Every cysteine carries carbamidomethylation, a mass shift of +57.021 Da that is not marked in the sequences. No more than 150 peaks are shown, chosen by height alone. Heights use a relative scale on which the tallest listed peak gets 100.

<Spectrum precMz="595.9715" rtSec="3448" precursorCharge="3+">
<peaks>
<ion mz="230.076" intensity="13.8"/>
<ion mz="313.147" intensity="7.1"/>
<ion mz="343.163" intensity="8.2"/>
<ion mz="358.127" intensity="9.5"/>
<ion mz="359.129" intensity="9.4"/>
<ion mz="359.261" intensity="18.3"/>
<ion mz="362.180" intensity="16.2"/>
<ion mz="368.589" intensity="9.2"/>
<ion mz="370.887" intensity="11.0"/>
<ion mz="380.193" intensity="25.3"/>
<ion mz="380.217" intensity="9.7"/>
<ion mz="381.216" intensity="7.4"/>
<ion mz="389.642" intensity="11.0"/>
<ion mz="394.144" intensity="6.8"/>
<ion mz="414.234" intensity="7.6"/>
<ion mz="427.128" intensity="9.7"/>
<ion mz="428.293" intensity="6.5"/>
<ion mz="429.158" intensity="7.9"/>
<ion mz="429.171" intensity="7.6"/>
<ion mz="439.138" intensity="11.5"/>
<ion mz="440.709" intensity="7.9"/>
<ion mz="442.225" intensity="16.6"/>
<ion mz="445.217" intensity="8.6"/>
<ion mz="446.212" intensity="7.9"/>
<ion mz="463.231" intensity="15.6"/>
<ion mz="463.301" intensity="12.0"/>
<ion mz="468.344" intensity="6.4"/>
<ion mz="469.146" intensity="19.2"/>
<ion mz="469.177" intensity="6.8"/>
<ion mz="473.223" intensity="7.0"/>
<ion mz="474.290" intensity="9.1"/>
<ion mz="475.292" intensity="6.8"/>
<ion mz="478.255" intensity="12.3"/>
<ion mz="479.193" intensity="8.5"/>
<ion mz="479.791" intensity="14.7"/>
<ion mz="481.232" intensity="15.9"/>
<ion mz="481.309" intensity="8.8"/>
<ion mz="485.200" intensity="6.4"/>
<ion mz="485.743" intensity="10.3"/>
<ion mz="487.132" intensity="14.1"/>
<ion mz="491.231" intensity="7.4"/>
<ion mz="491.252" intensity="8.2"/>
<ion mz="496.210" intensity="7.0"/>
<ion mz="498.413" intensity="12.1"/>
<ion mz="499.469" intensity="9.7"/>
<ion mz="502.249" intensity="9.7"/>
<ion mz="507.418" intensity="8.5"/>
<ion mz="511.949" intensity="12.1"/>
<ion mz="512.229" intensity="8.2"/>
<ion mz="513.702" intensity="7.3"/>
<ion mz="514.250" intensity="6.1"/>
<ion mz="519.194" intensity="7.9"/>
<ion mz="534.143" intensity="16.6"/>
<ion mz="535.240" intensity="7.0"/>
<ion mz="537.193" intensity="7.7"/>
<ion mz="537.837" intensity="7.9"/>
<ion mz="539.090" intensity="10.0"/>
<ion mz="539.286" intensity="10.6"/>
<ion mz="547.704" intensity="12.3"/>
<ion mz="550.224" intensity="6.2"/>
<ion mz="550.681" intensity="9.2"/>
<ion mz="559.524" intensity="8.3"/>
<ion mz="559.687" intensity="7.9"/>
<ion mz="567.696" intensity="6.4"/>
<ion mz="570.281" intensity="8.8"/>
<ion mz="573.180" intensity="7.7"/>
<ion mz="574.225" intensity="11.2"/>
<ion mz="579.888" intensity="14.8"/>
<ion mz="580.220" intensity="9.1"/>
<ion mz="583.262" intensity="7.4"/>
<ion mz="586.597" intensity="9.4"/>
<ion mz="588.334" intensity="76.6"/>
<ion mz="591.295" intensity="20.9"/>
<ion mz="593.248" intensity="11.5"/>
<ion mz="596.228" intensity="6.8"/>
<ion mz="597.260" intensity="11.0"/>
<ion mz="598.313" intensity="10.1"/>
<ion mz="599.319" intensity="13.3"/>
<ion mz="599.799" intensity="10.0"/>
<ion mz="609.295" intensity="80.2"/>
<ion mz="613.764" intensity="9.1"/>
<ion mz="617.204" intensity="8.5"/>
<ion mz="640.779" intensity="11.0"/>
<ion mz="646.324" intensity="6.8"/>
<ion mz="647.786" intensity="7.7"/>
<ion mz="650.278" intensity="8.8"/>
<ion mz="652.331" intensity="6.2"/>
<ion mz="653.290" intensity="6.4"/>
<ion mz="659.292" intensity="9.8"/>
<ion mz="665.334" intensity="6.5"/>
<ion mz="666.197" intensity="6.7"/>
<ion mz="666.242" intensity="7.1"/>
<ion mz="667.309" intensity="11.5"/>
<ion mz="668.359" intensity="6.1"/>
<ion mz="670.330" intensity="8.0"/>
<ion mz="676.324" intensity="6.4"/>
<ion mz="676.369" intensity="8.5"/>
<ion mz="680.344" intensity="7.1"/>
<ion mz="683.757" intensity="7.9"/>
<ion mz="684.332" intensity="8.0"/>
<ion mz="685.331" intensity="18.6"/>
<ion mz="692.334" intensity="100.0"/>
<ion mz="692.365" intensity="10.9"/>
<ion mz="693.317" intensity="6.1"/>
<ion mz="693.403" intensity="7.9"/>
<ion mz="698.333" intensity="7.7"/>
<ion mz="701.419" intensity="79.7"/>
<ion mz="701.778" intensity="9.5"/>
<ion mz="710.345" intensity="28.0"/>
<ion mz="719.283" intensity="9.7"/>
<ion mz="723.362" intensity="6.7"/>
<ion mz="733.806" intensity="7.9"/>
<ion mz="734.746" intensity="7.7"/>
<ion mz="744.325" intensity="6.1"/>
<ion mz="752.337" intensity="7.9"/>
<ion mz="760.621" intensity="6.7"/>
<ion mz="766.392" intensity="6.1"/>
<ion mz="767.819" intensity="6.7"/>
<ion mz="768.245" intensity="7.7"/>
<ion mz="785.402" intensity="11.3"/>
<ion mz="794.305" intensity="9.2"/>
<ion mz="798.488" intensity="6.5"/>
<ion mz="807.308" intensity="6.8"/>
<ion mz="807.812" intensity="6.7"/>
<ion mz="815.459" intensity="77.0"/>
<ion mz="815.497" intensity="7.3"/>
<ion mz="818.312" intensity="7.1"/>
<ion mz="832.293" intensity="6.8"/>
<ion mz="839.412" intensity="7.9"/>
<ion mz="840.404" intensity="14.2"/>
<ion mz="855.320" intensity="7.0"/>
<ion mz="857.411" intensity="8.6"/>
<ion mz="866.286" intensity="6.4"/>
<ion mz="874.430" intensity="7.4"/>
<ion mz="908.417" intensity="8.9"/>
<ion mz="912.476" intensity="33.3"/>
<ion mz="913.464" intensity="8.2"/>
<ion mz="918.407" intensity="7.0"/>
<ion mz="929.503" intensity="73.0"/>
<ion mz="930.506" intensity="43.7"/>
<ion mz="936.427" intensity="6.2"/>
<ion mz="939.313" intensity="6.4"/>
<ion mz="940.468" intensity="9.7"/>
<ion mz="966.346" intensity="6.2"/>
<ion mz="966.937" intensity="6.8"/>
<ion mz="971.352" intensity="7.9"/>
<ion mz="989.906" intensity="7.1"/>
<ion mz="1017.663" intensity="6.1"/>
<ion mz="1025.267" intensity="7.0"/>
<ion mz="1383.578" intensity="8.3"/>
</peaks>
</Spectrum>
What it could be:
1. EHITQTFNNINDLVK [high]
Calculated mass: 1784.9057 Da
Precursor error: -7.3 ppm
Peak identities: 230.076: ND internal, 343.163: IND internal, 359.261: y3+, 362.180: b3-H2O+, 380.193: b3+, 442.225: NDLV internal, 463.231: b4-H2O+, 474.290: y4+, 481.232: b4+, 588.334: y5+, 591.295: b5-H2O+, 599.799: b10++, 609.295: b5+, 692.334: b6-H2O+, 693.317: b6-NH3+, 701.419: y6+, 710.345: b6+, 815.459: y7+, 839.412: b7-H2O+, 857.411: b7+, 912.476: y8-NH3+, 929.503: y8+, 930.506: y8+ isotope

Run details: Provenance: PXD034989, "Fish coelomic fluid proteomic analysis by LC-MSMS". Peptides were produced with trypsin as the protease. Instrument of acquisition: timsTOF Pro.